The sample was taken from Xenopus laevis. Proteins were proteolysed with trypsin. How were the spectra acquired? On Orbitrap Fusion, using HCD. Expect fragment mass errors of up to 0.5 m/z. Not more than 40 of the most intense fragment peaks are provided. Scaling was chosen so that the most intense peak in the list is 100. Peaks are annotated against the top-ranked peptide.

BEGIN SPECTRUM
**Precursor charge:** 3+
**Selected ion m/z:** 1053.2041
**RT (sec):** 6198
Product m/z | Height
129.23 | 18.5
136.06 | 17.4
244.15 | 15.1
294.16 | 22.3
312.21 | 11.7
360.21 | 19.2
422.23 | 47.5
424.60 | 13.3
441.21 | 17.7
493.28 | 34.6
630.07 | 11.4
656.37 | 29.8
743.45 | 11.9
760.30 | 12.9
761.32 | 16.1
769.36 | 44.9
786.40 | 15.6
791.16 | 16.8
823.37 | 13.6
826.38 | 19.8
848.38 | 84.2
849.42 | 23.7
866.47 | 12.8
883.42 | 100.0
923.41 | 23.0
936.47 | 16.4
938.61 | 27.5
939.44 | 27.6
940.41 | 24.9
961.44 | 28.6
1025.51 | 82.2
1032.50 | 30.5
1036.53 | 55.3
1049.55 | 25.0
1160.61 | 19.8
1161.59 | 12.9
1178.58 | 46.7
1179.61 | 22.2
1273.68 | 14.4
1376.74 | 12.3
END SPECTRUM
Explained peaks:
ion	m/z
y3 +GKR	360.21
y7	848.38
y7++	424.60
y8 +L	961.44
y9 +A	1032.50
y11 +IQ	1273.68
y12 +C	1376.74
b7	823.37
b8 +L	936.47
b9 +I	1049.55
b10 +E	1178.58
y13-H2O++	761.32
y14-NH3++ or y14-H2O++	826.38
y15-H2O++ or b15-NH3++	883.42
y10 or b10-H2O	1160.61
immonium Y	136.06
y7 M+1	849.42
b10 M+1	1179.61
Plausible peptides: {"KGYEVVFLIEPVDEYCIQALPEFDGKR": "fairly high, 90%"}
Modified residues: none
Molecular formula: C146H221N33O43S
Monoisotopic mass: 3156.5842 Da
Error: +2.0 ppm
Backbone bonds with an ion: 10 of 26
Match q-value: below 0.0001
Neutral mass: 3156.590 Da
Residues the ladder does not order: K1-F7, P11-Y15, I17-Q18, P21-D24, G25-R27